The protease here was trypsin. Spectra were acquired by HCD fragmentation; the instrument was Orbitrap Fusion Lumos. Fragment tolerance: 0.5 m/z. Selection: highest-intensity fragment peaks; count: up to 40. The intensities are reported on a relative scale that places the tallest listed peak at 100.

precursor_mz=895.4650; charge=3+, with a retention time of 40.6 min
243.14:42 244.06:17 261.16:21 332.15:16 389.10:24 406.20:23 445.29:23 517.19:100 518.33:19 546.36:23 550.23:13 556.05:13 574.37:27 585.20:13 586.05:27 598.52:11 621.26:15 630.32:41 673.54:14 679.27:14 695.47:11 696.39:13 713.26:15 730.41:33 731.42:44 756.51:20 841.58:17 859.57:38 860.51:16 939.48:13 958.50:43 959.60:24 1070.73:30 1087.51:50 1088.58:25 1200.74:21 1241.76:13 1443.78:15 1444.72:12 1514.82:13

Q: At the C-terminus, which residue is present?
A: Lysine, symbol K.

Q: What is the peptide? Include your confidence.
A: IGVFEPLTGANAAGGELEVEGVELANK
Assignment confidence: near certain, 99%

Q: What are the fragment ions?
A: 243.14 = y2-H2O, 261.16 = y2, 332.15 = y3, 445.29 = y4, 546.36 = b5, 574.37 = y5, 586.05 = b12++, 621.26 = b13++, 673.54 = y6, 730.41 = y7, 756.51 = b7, 841.58 = y17-H2O++ or y8-H2O, 859.57 = y8, 860.51 = y8 isotope, 958.50 = y9, 959.60 = y9 isotope, 1087.51 = y10, 1088.58 = y10 isotope, 1200.74 = y11, 1241.76 = b13, 1443.78 = y14, 1444.72 = y14 isotope, 1514.82 = y15

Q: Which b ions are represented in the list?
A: b5, b7, b12 and b13.

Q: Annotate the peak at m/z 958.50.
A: The annotation at m/z 958.50 is y9, which stands for the last 9 residues (VEGVELANK), charge 1+.

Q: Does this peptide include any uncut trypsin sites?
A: There are none.